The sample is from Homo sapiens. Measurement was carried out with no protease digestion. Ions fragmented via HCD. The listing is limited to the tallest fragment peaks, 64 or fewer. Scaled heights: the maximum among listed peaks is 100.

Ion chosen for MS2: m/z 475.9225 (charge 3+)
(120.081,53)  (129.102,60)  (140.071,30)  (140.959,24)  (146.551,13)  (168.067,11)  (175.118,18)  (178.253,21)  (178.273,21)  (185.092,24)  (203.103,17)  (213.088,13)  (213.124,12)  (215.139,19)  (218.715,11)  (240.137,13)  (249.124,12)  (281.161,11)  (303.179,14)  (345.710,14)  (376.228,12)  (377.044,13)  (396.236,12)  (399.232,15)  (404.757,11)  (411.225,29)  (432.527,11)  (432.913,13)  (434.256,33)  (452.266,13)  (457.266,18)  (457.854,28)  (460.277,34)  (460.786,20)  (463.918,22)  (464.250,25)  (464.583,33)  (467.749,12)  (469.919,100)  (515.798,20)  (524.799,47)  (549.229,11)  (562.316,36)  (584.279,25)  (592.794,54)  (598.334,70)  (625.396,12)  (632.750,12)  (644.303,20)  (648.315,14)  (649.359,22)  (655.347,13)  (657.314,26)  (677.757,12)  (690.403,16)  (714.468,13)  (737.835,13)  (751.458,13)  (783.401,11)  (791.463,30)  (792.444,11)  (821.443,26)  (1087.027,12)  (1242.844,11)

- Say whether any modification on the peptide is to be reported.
  No modification to report.

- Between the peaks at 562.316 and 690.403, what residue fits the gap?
  Peak-to-peak difference 128.087; matches lysine (K), residue mass 128.095.

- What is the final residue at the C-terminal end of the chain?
  R (arginine).

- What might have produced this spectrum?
  ETFEKTKQKMR
Est. probability: 0.99

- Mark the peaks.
  p-H2O^3+ at 469.919 | y9^2+ at 598.334 | imm. F at 120.081 | y8^2+ at 524.799 | y4 at 562.316 | y7^2+ at 460.277 | y3 at 434.256 | y6 at 791.463 | y8-H2O^2+ at 515.798 | y1 at 175.118 | a2 at 203.103 | y5 at 690.403 | y5^2+ at 345.710 | b2-H2O at 213.088 | y6^2+ at 396.236

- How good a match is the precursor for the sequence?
  Theory gives m/z 475.9221; the error is then +0.8 ppm.

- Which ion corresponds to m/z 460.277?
  Ion y7^2+ is the peak at m/z 460.277: the last 7 residues (KTKQKMR), charge 2+.